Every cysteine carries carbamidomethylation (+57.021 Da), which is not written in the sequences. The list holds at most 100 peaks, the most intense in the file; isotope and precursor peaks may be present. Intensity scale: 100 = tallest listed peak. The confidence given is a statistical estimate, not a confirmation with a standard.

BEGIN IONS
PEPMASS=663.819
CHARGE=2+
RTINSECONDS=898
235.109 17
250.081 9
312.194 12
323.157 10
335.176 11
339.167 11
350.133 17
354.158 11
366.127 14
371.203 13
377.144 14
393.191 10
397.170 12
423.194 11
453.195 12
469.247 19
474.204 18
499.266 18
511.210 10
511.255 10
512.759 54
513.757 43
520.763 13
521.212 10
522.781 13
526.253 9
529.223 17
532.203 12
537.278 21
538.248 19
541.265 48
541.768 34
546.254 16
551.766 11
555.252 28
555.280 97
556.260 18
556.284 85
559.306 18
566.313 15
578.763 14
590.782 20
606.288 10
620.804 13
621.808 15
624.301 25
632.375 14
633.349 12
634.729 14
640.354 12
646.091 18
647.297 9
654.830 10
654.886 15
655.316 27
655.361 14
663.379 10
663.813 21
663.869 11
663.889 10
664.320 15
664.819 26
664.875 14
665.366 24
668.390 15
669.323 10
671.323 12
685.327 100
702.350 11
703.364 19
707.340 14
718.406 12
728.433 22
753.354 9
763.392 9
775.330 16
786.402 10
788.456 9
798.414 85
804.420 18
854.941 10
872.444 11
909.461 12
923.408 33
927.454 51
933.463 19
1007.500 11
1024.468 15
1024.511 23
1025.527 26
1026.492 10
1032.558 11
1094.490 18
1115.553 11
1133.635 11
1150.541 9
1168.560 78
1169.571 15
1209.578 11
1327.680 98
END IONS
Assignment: SASGPELEGAGHSK (near certain, 99%)
Formula: C54H87N17O22; Calculated monoisotopic mass: 1325.6212 Da; Share of listed intensity explained: 32%; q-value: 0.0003; Species: Mus musculus; Specificity: one end was not made by the enzyme; Order not fixed by the main ion series: S1-A2, E8-G9, A10-G11, H12-K14
Annotated peaks: y3 at 371.203, y5 at 499.266, y7 at 685.327, y8 at 798.414, y9 at 927.454, y10 at 1024.511, y10^2 at 512.759, y11^2 at 541.265, y12 at 1168.560, b6 at 529.223, y9-H2O at 909.461, y10-NH3 at 1007.500, y12-H2O at 1150.541, b6-H2O at 511.210, b7-H2O at 624.301, b8-H2O at 753.354, b12-H2O^2 at 538.248, prec-NH3^2 at 655.316, int PELEG at 526.253, y11^2 13C at 541.768, y12 13C at 1169.571

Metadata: The sample originates from Mus musculus. The sample: material: bone marrow myeloma cells; treatment: immunoprecipitation with anti-YBX1 antibody; extract: YBX1 immunoprecipitate, in-gel trypsin digest. Protein cleavage by trypsin. How were the spectra acquired? On Q Exactive HF, using CID.